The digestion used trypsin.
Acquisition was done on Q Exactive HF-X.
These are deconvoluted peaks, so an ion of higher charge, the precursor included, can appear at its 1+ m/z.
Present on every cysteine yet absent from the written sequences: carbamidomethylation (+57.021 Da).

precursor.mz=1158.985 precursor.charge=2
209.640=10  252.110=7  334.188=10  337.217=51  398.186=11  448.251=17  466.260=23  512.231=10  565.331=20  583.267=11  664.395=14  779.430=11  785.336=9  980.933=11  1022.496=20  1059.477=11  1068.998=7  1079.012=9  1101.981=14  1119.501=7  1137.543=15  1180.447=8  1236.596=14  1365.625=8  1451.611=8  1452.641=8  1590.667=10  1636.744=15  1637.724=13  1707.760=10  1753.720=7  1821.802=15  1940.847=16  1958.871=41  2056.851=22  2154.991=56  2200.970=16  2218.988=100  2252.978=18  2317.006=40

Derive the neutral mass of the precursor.
Computed: 2315.955 Da. Method: (m/z − 1.00728) × 2.

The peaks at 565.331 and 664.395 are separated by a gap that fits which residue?
Taking the difference yields 99.064, in agreement with valine (V), residue mass 99.068.

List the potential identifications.
1. LM[Oxidation]HNASDS[Phospho]EVDQDDVVEWK[Label:2H(4)] - 90%
2. LM[Oxidation]HNAS[Phospho]DSEVDQDDVVEWK[Label:2H(4)] - 10%

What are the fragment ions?
252.110 -> internal-HN; 334.188 -> b3-CH4SO; 337.217 -> y2; 398.186 -> b3; 448.251 -> y3-H2O; 466.260 -> y3; 512.231 -> b4; 565.331 -> y4; 583.267 -> b5; 664.395 -> y5; 779.430 -> y6; 785.336 -> b7; 1022.496 -> y8; 1137.543 -> y9; 1180.447 -> b10; 1236.596 -> y10; 1365.625 -> y11; 1636.744 -> y14-H3PO4; 1707.760 -> y15-H3PO4; 1753.720 -> b16-H3PO4; 1821.802 -> y16-H3PO4; 1958.871 -> y17-H3PO4; 2056.851 -> y17